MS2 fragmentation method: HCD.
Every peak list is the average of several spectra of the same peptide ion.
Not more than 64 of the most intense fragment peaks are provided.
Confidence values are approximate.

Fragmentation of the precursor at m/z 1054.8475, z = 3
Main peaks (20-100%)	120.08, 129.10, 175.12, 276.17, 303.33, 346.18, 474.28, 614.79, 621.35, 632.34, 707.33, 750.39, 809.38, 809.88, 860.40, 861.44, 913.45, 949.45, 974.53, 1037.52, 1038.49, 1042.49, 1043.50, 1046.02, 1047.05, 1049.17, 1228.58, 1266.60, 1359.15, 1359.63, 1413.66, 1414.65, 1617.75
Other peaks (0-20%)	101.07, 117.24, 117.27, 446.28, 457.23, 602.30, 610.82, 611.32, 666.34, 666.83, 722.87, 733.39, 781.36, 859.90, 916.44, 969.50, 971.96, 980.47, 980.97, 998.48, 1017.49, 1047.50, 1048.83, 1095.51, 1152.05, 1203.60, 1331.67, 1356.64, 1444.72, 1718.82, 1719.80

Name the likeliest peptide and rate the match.
LGFKGETQINDQLTGFGQWEYEFKGNR
Certainty: 0.99
Competing matches: n/a

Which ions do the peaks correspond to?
[(175.12, "y_1 +R"), (346.18, "y_3 +GN"), (474.28, "y_4 +K"), (621.35, "y_5 +F"), (750.39, "y_6 +E"), (913.45, "y_7 +Y"), (457.23, "y_7++"), (1042.49, "y_8 +E"), (1228.58, "y_9 +W"), (614.79, "y_9++"), (1356.64, "y_10 +Q"), (1413.66, "y_11 +G"), (707.33, "y_11++"), (1617.75, "y_13 +GF"), (809.38, "y_13++"), (859.90, "y_14++ +T"), (916.44, "y_15++ +L"), (980.47, "y_16++ +Q"), (1359.15, "y_23++"), (446.28, "b_4"), (632.34, "b_6 +GE"), (733.39, "b_7 +T"), (861.44, "b_8 +Q"), (974.53, "b_9 +I"), (1203.60, "b_11 +ND"), (602.30, "b_11++"), (1331.67, "b_12 +Q"), (666.34, "b_12++"), (722.87, "b_13++ +L"), (971.96, "y_16-NH3++"), (1414.65, "y_24-NH3++"), (1048.83, "p-H2O+++"), (1049.17, "p-NH3+++"), (276.17, "internal FK"), (101.07, "imm Q"), (120.08, "imm F"), (666.83, "b_12++ isotope"), (809.88, "y_13++ isotope"), (860.40, "y_14++ isotope"), (980.97, "y_16++ isotope"), (1043.50, "y_8 isotope"), (1359.63, "y_23++ isotope")]